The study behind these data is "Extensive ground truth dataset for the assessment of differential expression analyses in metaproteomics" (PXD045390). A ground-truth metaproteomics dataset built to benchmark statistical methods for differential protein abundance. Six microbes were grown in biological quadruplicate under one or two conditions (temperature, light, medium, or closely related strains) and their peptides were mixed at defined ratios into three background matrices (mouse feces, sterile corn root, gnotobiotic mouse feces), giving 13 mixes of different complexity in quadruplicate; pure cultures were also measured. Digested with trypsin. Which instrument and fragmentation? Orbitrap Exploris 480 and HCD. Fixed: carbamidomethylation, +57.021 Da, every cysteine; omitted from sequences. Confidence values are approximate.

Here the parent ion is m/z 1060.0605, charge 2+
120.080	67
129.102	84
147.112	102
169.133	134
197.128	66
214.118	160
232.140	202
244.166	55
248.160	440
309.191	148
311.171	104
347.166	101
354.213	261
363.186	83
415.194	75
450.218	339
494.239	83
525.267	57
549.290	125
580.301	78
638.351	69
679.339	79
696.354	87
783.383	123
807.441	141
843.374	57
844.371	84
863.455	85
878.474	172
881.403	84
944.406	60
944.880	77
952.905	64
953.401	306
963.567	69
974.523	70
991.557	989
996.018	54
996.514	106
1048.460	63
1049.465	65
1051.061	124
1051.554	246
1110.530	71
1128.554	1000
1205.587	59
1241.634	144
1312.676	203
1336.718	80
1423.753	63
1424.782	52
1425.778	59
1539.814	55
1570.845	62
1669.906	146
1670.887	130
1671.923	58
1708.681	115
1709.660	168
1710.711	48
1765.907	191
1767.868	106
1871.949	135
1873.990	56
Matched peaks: 147.11 is y1 +K | 248.16 is y2 +T | 363.19 is y3 +D | 450.22 is y4 +S | 549.29 is y5 +V | 696.35 is y6 +F | 783.38 is y7 +S | 1128.55 is y10 +PTF | 1241.63 is y11 +I | 1312.68 is y12 +A | 1425.78 is y13 +L | 1539.81 is y14 +N | 1765.91 is y16 +PE | 996.02 is y19 2+ +GPA | 354.21 is b4 | 580.30 is b6 +PE | 807.44 is b8 +NL | 878.47 is b9 +A | 991.56 is b10 +I | 1336.72 is b13 +PTF | 1423.75 is b14 +S | 1570.85 is b15 +F | 1669.91 is b16 +V | 1871.95 is b18 +SD | 129.10 is y1-H2O | 679.34 is y6-NH3 | 1110.53 is y10-H2O | 974.52 is b10-NH3 | 963.57 is a10 | 1051.06 is parent-H2O 2+ | 1051.55 is parent-NH3 2+ | 525.27 is internal-PENLA | 638.35 is internal-PENLAI | 120.08 is immonium F | 996.51 is y19 2+ isotope
Suggested sequence: KGPAPENLAIPTFSFVSDTK
Certainty: very strong, 99%
Not ruled out: none
Precursor error: +3.2 ppm
Share of listed intensity explained: 68%
Neutral mass: 2118.106 Da